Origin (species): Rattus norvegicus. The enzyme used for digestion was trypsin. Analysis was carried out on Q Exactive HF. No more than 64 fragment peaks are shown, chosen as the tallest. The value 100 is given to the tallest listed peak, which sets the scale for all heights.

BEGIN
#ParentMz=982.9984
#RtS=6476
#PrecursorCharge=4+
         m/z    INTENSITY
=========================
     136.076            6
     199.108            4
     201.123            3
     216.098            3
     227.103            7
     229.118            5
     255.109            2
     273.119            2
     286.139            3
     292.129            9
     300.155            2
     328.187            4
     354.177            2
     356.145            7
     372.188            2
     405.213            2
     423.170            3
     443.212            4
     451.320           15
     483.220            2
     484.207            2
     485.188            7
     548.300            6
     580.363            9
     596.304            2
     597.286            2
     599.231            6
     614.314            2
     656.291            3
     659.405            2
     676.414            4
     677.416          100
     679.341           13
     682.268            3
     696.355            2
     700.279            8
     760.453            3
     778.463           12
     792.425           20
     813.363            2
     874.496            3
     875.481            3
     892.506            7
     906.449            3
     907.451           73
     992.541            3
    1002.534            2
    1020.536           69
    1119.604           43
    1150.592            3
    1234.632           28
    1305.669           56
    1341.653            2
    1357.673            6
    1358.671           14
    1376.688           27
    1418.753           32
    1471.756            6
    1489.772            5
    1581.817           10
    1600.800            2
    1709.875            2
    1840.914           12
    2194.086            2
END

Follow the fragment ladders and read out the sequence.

Neutral precursor mass: 3927.964 Da, from m/z 982.9984 at charge 4+.

From the C-terminus, the y series, with water plus one proton (19.018) as its origin:
y1 451.320: +432.302 = K(+304.21)
y2 580.363: +129.043 = E
y3 677.416: +97.053 = P
y4 778.463: +101.047 = T
y5 892.506: +114.043 = N
y7 1150.592: +258.086 = perhaps E + E
y9 1376.688: +226.096 = a gap, perhaps E + P
y10 1489.772: +113.084 = L/I
Going from the last y ion to the whole peptide (MH+): 2439.20 = a gap (residues unknown)

b ladder (N-terminus first), start = proton (1.007):
b2 548.300: +547.293 = a gap, perhaps D + Q, or E + N, or G + W, after taking off the terminal +304.21
b3 679.341: +131.041 = M
b4 792.425: +113.084 = L/I
b5 907.451: +115.026 = D
b6 1020.536: +113.085 = L/I
b7 1119.604: +99.068 = V
b8 1234.632: +115.028 = D
b9 1305.669: +71.037 = A
b10 1418.753: +113.084 = L/I
b11 1581.817: +163.064 = Y
b12 1709.875: +128.058 = Q
b13 1840.914: +131.039 = M

From b 1840.914, y 1489.772 and the neutral mass: 599.29 = a gap (residues unknown)

Together the steps give {547.293}MLDLVDALYQM{599.29}L{226.096}{258.086}NTPEK[TMTpro], with each open stretch written as its mass. L is written for L/I.

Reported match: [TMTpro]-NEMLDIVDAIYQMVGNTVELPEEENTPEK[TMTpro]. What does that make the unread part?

547.293 = [TMTpro]-NE (calculated 547.293)
599.29 = VGNTVE (calculated 599.291)
226.096 = PE (calculated 226.095)
258.086 = EE (calculated 258.085)
The peptide's calculated mass is 3927.962 Da.

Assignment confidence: secure
Fragment assignments: y3 (677.42), b5 (907.45), b6 (1020.54), b9 (1305.67), b7 (1119.60), b10 (1418.75), b8 (1234.63), y9 (1376.69), b4 (792.43), y1 (451.32), y9-H2O (1358.67), b3 (679.34), y4 (778.46), b13 (1840.91), b11 (1581.82), internal-YQ (292.13), y2 (580.36), internal-PEEENT (700.28), internal-PEEE (485.19), internal-PEE (356.15), y5 (892.51), internal-PE (227.10), internal-PEEEN (599.23), b2 (548.30), Y immonium (136.08), y10-H2O (1471.76), y10 (1489.77), internal-LD (229.12), internal-DIVD (443.21), internal-DIV (328.19), internal-TP (199.11), a6 (992.54), internal-VDA (286.14), internal-YQM (423.17), internal-TV (201.12), y5-NH3 (875.48), y5-H2O (874.50), internal-NT (216.10), y4-H2O (760.45), y7 (1150.59), b12 (1709.88), internal-GNT (273.12), y11-H2O (1600.80), internal-VGNT (372.19), internal-IYQ (405.21), b6-H2O (1002.53), y3-H2O (659.41), internal-GNT-H2O (255.11), internal-DAI (300.16), b17-H2O (2194.09)